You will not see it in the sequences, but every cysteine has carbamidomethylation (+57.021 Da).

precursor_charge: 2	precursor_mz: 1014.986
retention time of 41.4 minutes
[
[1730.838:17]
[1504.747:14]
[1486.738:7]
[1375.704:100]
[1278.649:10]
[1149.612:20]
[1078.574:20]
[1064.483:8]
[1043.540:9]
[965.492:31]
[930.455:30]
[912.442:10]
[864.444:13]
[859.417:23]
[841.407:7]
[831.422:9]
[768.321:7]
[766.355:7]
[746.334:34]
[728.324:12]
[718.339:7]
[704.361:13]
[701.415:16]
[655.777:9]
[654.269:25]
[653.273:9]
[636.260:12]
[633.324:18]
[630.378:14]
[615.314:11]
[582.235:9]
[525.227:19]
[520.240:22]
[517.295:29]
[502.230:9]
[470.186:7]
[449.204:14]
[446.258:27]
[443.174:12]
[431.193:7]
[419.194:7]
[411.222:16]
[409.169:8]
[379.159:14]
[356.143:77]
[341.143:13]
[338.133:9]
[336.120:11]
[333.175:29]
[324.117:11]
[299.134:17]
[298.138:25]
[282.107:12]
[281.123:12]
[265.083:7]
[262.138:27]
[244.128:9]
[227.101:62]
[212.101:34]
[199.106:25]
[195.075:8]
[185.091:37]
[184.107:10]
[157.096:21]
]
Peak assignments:
y2	262.138
y3	333.175
y4	446.258
y5	517.295
y6	630.378
y7	701.415
y8	864.444
y9	965.492
y10	1078.574
y11	1149.612
y12	1278.649
y13	1375.704
y14	1504.747
y16	1730.838
b2	185.091
b3	299.134
b5	525.227
b6	654.269
b10	1064.483
y2-H2O	244.128
y14-H2O	1486.738
b3-H2O	281.123
b3-NH3	282.107
b4-NH3	379.159
b6-H2O	636.260
a2	157.096
int(PN-CO)	184.107
int(PE-CO)	199.106
int(PN)	212.101
int(PE)	227.101
int(TM[Dioxidation])	265.083
int(PEA)	298.138
int(TM[Dioxidation]A)	336.120
int(PEE-H2O)	338.133
int(NPE)	341.143
int(PEE)	356.143
int(PEAL)	411.222
int(M[Dioxidation]ALA)	419.194
int(ALTM[Dioxidation])	449.204
int(NPEE)	470.186
int(PEEPE)	582.235
int(PEEPEA)	653.273
Interpretation: SPNPEEPEALTM[Dioxidation]ALALADK
Probability correct: 90%
PTMs: dioxidation on M12 | Chemical formula: C86H141N21O33S | Calculated monoisotopic mass: 2027.9721 Da | Taxon: Flavobacterium johnsoniae | Neutral mass: 2027.957 Da | Stretches of unproven order: S1-P2, P4-E5, D18-K19

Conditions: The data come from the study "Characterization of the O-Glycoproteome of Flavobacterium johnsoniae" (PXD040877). The sample was sourced from Flavobacterium johnsoniae UW101. Sample details: strain: UW101; material: soluble fraction; extract: SDS-PAGE gel bands, trypsin digest. Proteins were subjected to digestion with trypsin. The spectra were recorded on Orbitrap Fusion Lumos.